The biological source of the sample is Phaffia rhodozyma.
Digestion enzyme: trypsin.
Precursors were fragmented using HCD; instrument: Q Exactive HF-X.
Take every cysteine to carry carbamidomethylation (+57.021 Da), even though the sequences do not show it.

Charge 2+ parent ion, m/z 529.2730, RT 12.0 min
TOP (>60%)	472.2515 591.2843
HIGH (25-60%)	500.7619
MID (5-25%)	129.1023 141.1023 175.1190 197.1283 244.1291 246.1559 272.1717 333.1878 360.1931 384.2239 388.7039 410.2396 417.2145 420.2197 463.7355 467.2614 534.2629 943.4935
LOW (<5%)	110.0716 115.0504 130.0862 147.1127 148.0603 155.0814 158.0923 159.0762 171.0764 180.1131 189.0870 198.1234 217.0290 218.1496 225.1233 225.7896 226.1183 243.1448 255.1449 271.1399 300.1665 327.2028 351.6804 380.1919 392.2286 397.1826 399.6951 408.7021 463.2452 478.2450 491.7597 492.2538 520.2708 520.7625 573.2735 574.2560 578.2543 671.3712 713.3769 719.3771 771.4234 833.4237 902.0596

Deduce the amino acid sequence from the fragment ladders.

The precursor appears at m/z 529.2730 with charge 2+; its neutral mass is 1056.531 Da.

With water plus a proton (19.018) as the starting point, the y ladder from the C-terminus reads:
y1 175.1190: +156.1012 = R
y2 246.1559: +71.0369 = A
y3 333.1878: +87.0319 = S
y4 420.2197: +87.0319 = S
y5 534.2629: +114.0432 = N
y6 591.2843: +57.0214 = G
y ion 833.4237: +242.1394 = a gap, perhaps E + L/I, or K + N
Mass difference, last y ion to MH+: 224.12 = a gap, left open

b series, N-terminal end first, starting from the mass of a proton (1.007):
b ion 225.1233: +224.1160 = a gap, left open
b ion 467.2614: +242.1381 = a gap, perhaps E + L/I, or K + N

Combined: [gap 224.1160][gap 242.1381]GNSSAR. These steps give only the mass of each gap.

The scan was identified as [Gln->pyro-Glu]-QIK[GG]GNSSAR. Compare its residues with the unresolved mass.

Gap 224.1160 -> [Gln->pyro-Glu]-QI (224.116)
Gap 242.1381 -> K[GG] (242.138)
The peptide's calculated mass is 1056.531 Da.

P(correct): 99%
What each peak is: [(158.0923, "y1-NH3+"), (159.0762, "int(SA)"), (175.1190, "y1+"), (197.1283, "a2+"), (225.1233, "b2+"), (246.1559, "y2+"), (272.1717, "int(K[GG]G-CO)"), (300.1665, "int(K[GG]G)"), (333.1878, "y3+"), (408.7021, "y7-NH3++"), (417.2145, "y7++"), (420.2197, "y4+"), (467.2614, "b3+"), (520.2708, "parent-H2O++"), (520.7625, "parent-NH3++"), (534.2629, "y5+"), (573.2735, "y6-H2O+"), (574.2560, "y6-NH3+"), (591.2843, "y6+"), (833.4237, "y7+")]